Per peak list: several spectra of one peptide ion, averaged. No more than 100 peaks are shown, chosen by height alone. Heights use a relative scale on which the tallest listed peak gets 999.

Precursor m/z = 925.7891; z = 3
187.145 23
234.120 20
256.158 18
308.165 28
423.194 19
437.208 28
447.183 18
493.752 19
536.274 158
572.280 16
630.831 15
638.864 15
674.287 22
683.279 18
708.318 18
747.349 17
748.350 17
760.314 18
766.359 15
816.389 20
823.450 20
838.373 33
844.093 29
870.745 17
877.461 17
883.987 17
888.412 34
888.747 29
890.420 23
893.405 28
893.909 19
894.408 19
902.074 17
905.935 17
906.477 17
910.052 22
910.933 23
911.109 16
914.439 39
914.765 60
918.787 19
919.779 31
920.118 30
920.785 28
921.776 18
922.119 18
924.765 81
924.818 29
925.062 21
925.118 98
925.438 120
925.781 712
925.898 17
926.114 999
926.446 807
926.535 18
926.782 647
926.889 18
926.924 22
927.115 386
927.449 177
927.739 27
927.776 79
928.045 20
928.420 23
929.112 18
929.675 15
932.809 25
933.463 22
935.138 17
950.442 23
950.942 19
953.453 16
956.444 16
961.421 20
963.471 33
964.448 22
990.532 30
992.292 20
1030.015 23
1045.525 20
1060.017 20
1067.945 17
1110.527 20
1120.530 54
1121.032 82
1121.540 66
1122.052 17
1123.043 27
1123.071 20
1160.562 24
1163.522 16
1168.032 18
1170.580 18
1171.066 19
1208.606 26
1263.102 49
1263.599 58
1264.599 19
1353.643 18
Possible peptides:
1. LHGEVPMLLPLIDMC(+57.02)NHSFNPNAR (confidence 90%)
PTMs: carbamidomethylation on C15; Chemical formula: C121H191N35O34S3; Explained intensity: 62%
Peak labels: 926.114 precursor^3 M+1, 926.446 precursor^3 M+2, 925.781 precursor^3, 926.782 precursor^3 M+3, 536.274 b5, 1121.032 y19^2 M+1, 1121.540 y19^2 M+2, 1263.599 y22^2 M+1, 1120.530 y19^2, 1263.102 y22^2, 919.779 precursor-H2O^3, 920.118 precursor-H2O^3 M+1, 990.532 b9, 308.165 b3, 437.208 b4, 893.405 y15^2, 1208.606 b21^2, 674.287 y11^2, 893.909 y15^2 M+1, 894.408 y15^2 M+2, 423.194 internal HGEV, 1122.052 y19^2 M+3, 877.461 b8

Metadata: Sample source (organism): Zea mays. MS2 fragmentation method: CID.